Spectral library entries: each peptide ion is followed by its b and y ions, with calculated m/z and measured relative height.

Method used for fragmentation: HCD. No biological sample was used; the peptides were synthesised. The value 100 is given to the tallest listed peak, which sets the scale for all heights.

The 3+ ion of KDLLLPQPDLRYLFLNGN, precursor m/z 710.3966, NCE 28
  133.061 = 49 "y1"
  190.082 = 45 "y2"
  244.129 = 12 "b2"
  304.125 = 26 "y3"
  340.721 = 2 "b6²⁺"
  357.213 = 18 "b3"
  404.750 = 3 "b7²⁺"
  417.209 = 9 "y4"
  470.297 = 22 "b4"
  564.278 = 9 "y5"
  583.381 = 100 "b5"
  645.382 = 6 "b11²⁺"
  661.349 = 3 "y11²⁺"
  680.434 = 10 "b6"
  726.914 = 11 "b12²⁺"
  773.904 = 2 "y13²⁺"
  783.456 = 40 "b13²⁺"
  808.493 = 18 "b7"
  856.990 = 61 "b14²⁺"
  913.532 = 38 "b15²⁺"
  970.554 = 26 "b16²⁺"
  999.065 = 13 "b17²⁺"
  1020.572 = 7 "b9"
  1109.610 = 2 "y9"
  1321.690 = 5 "y11"

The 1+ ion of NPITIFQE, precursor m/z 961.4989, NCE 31
  212.103 = 26 "b2"
  325.187 = 100 "b3"
  423.187 = 14 "y3"
  426.235 = 75 "b4"
  539.319 = 19 "b5"

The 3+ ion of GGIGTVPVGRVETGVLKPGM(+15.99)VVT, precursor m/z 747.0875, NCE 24
  120.066 = 5 "y1"
  219.134 = 4 "y2"
  228.134 = 4 "b3"
  285.156 = 5 "b4"
  386.203 = 5 "b5"
  485.272 = 11 "b6"
  619.312 = 8 "y6"
  681.393 = 2 "b8"
  690.386 = 1 "b15²⁺"
  779.935 = 1 "y15²⁺"
  829.469 = 2 "y16²⁺"
  860.491 = 4 "y8"
  877.995 = 100 "y17²⁺"
  927.529 = 10 "y18²⁺"
  961.530 = 2 "b20²⁺"
  978.053 = 6 "y19²⁺"
  1006.564 = 16 "y20²⁺"
  1011.064 = 7 "b21²⁺"
  1016.581 = 2 "y10"

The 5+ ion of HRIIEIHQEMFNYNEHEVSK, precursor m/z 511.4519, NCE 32
  147.113 = 22 "y1"
  147.587 = 5 "b2²⁺"
  204.129 = 1 "b3²⁺"
  234.145 = 32 "y2"
  260.671 = 1 "b4²⁺"
  294.167 = 7 "b2"
  300.161 = 13 "y5²⁺"
  300.512 = 9 "b7³⁺"
  325.193 = 18 "b5²⁺"
  333.213 = 16 "y3"
  343.198 = 33 "b8³⁺"
  381.735 = 9 "b6²⁺"
  386.212 = 72 "b9³⁺"
  407.251 = 2 "b3"
  421.704 = 6 "y7²⁺"
  429.892 = 13 "b10³⁺"
  450.264 = 48 "b7²⁺"
  462.256 = 20 "y4"
  503.235 = 22 "y8²⁺"
  514.293 = 33 "b8²⁺"
  516.930 = 8 "b12³⁺"
  520.335 = 5 "b4"
  552.244 = 8 "y13³⁺"
  560.257 = 17 "y9²⁺"
  571.284 = 2 "b13³⁺"
  578.815 = 100 "b9²⁺"
  599.315 = 25 "y5"
  633.791 = 17 "y10²⁺"
  644.335 = 62 "b10²⁺"
  649.378 = 44 "b5"
  697.999 = 4 "b16³⁺"
  699.311 = 9 "y11²⁺"
  717.869 = 23 "b11²⁺"
  728.357 = 13 "y6"
  741.013 = 5 "b17³⁺"
  762.462 = 57 "b6"
  774.891 = 37 "b12²⁺"
  842.400 = 21 "y7"
  856.422 = 2 "b13²⁺"
  899.521 = 14 "b7"
  977.965 = 4 "b15²⁺"
  1005.464 = 9 "y8"
  1119.506 = 5 "y9"

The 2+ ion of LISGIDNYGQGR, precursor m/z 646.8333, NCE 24
  175.119 = 2 "y1"
  227.175 = 36 "b2"
  232.140 = 5 "y2"
  314.207 = 7 "b3"
  360.199 = 3 "y3"
  371.229 = 12 "b4"
  417.220 = 15 "y4"
  461.723 = 2 "y8²⁺"
  484.313 = 5 "b5"
  490.233 = 1 "y9²⁺"
  533.749 = 33 "y10²⁺"
  580.284 = 8 "y5"
  590.291 = 7 "y11²⁺"
  599.340 = 2 "b6"
  694.327 = 12 "y6"
  809.354 = 38 "y7"
  876.446 = 1 "b8"
  922.438 = 6 "y8"
  979.459 = 18 "y9"
  1066.491 = 100 "y10"
  1179.575 = 2 "y11"

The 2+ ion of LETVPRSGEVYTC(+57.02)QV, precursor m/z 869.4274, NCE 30
  243.134 = 59 "b2"
  246.145 = 61 "y2"
  344.182 = 53 "b3"
  406.175 = 50 "y3"
  443.250 = 10 "b4"
  507.223 = 21 "y4"
  534.788 = 10 "b10²⁺"
  616.320 = 6 "b11²⁺"
  648.306 = 8 "y11²⁺"
  666.843 = 12 "b12²⁺"
  670.286 = 9 "y5"
  696.404 = 6 "b6"
  783.436 = 6 "b7"
  969.500 = 50 "b9"
  1068.568 = 79 "b10"
  1231.632 = 100 "b11"
  1295.605 = 87 "y11"
  1332.679 = 56 "b12"
  1394.673 = 8 "y12"
  1492.710 = 26 "b13"
  1495.721 = 14 "y13"

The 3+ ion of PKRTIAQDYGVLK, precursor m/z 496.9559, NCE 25
  147.113 = 67 "y1"
  334.216 = 67 "b6²⁺"
  398.245 = 67 "b7²⁺"
  455.759 = 100 "b8²⁺"
  565.801 = 67 "b10²⁺"
  579.350 = 33 "y5"
  615.336 = 100 "b11²⁺"
  671.878 = 67 "b12²⁺"
  694.377 = 67 "y6"
  696.404 = 67 "y12²⁺"